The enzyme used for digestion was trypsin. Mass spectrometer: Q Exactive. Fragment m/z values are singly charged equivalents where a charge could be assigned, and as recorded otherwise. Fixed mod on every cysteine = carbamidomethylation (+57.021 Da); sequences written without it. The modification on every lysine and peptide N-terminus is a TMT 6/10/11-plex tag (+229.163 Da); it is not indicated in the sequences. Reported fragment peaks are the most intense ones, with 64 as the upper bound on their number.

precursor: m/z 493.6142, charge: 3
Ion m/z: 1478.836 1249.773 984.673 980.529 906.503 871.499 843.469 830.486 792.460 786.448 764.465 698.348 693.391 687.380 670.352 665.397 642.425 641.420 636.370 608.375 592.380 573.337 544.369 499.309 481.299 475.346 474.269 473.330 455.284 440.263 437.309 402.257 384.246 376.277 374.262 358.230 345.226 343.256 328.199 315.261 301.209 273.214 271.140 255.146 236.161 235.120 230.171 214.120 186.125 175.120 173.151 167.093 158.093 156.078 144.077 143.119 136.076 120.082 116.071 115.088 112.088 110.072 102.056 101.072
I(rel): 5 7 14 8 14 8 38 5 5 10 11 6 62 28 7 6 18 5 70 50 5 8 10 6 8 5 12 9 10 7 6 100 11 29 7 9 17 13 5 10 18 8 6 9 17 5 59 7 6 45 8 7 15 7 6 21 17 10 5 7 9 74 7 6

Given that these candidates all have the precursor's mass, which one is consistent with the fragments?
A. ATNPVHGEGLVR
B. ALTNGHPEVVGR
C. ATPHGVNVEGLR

C, sequence ATPHGVNVEGLR. A count of matched b and y ions gives 5 for A, 2 for B and 15 for C.

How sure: 0.99
Peak labels:
m/z 175.120: y1 +R
m/z 345.226: y3 +GL
m/z 474.269: y4 +E
m/z 573.337: y5 +V
m/z 687.380: y6 +N
m/z 786.448: y7 +V
m/z 843.469: y8 +G
m/z 980.529: y9 +H
m/z 301.209: b1 +A
m/z 402.257: b2 +T
m/z 499.309: b3 +P
m/z 636.370: b4 +H
m/z 693.391: b5 +G
m/z 792.460: b6 +V
m/z 906.503: b7 +N
m/z 158.093: y1-17
m/z 328.199: y3-17
m/z 670.352: y6-17
m/z 384.246: b2-18
m/z 481.299: b3-18
m/z 273.214: a1
m/z 374.262: a2
m/z 608.375: a4
m/z 665.397: a5
m/z 764.465: a6
m/z 1478.836: precursor
m/z 186.125: internal-VN-28
m/z 214.120: internal-VN
m/z 235.120: internal-PH
m/z 271.140: internal-GVN
m/z 102.056: imm E
m/z 110.072: imm H
m/z 112.088: imm R-17
m/z 230.171: tag ion